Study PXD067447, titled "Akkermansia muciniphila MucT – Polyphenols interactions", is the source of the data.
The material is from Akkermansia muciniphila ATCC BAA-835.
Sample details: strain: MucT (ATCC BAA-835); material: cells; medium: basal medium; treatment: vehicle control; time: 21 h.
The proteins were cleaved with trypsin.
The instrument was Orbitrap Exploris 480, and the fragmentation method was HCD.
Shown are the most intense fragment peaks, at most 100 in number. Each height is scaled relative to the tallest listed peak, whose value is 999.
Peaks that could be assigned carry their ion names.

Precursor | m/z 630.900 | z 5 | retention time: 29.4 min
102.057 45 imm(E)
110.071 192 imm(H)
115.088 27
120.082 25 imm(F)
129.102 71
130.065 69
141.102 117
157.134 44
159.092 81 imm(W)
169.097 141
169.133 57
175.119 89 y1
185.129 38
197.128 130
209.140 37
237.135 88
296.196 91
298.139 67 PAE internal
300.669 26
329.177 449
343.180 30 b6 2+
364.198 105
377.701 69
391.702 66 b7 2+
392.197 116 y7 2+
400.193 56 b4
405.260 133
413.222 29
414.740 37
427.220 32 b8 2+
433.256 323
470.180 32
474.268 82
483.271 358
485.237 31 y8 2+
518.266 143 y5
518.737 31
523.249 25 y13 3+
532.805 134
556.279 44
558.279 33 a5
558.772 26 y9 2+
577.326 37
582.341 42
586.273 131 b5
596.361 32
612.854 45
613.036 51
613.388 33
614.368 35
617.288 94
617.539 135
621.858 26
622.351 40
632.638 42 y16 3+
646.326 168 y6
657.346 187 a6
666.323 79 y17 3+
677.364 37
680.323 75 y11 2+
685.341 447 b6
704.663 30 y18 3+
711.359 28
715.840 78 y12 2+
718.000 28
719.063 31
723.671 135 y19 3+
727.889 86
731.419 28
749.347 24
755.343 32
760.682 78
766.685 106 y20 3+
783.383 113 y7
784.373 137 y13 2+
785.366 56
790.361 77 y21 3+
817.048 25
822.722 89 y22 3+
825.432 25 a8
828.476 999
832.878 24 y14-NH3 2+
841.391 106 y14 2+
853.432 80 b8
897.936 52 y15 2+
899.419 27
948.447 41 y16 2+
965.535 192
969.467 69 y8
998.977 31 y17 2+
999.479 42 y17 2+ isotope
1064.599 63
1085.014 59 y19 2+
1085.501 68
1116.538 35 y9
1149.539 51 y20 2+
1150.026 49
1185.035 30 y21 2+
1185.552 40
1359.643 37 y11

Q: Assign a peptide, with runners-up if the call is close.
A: GGERWVPAEGDTTINHAGWFWHQGQASR
Confidence: 99%
Could also be: none

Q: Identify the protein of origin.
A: alpha-L-fucosidase (Amuc_0392, B2UNB9), residues 285 to 312.

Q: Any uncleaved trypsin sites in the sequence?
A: missed=1; after R4.